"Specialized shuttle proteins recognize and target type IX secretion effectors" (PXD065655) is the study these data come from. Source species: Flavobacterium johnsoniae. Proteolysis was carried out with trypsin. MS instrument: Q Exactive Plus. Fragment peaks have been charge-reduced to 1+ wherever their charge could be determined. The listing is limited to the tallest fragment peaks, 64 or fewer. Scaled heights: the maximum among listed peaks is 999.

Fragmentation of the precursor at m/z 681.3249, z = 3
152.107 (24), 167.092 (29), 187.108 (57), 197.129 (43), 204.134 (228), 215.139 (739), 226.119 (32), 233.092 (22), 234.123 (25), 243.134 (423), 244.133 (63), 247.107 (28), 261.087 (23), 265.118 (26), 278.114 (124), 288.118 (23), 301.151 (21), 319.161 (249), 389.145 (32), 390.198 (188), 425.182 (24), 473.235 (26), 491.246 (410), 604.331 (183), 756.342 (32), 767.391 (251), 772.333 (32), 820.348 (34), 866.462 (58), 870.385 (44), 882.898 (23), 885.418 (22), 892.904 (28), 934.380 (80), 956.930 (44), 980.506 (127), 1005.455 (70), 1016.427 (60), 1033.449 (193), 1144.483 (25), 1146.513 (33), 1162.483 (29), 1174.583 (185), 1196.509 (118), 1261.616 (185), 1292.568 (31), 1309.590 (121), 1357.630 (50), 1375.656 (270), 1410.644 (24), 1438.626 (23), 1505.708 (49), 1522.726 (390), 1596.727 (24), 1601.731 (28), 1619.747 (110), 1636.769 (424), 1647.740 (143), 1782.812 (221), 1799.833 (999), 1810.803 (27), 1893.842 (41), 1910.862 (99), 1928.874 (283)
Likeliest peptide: not identified
Neutral mass: 2040.953 Da